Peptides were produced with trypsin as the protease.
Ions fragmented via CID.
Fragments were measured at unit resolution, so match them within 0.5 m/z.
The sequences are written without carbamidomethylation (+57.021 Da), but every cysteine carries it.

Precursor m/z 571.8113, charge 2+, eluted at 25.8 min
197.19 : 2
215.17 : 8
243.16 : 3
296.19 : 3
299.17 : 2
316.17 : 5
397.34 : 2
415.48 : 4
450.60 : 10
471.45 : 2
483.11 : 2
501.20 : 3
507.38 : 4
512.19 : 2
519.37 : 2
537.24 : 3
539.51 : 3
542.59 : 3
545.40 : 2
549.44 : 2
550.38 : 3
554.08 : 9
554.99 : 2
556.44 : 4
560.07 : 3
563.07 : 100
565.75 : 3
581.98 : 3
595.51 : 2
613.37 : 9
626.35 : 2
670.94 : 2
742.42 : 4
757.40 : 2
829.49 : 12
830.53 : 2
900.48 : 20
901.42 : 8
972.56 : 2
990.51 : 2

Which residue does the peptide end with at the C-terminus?
It is lysine (K).

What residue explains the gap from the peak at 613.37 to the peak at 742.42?
The gap equals 129.05 and corresponds to glutamate (E), which has a residue mass of 129.04.

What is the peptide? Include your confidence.
EIASEYK(+6.02)YK(+6.02) - 99%

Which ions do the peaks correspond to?
215.17 → a2
243.16 → b2
296.19 → b3-H2O
299.17 → y2-NH3
316.17 → y2
450.60 → y7++
507.38 → y8++
512.19 → b5-H2O
563.07 → precursor-H2O++
613.37 → y4
742.42 → y5
829.49 → y6
830.53 → y6 isotope
900.48 → y7
901.42 → y7 isotope
972.56 → b8-H2O
990.51 → b8

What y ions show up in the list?
y2, y4, y5, y6, y7 and y8.

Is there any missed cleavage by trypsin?
No site was missed.

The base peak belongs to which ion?
mz=563.07; ion=precursor-H2O++; description=the whole peptide after loss of water

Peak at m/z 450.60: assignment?
The peak at m/z 450.60 comes from y7++, that is, the last 7 residues (ASEYKYK), charge 2+.